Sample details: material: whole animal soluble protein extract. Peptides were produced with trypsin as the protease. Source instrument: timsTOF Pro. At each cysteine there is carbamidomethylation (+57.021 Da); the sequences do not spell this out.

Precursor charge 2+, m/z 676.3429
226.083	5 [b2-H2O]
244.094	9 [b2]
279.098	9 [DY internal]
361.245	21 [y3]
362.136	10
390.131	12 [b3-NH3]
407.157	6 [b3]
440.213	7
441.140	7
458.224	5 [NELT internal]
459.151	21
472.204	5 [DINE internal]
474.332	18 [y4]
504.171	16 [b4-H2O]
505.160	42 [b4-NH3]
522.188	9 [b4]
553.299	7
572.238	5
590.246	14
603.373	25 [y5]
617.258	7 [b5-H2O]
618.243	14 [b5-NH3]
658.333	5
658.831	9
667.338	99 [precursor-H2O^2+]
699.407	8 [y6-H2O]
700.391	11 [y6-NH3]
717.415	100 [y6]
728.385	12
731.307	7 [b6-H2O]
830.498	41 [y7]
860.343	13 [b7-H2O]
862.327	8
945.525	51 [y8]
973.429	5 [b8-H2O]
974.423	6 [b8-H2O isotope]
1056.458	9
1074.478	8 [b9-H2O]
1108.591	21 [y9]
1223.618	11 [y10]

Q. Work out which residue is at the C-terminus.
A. Residue: lysine (K).

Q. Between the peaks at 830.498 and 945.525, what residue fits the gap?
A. The gap comes to 115.027. The residue that fits is aspartate (D), residue mass 115.027.

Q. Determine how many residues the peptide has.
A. 11 residues.

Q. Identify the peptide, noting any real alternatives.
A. QDYDINELTIK 99%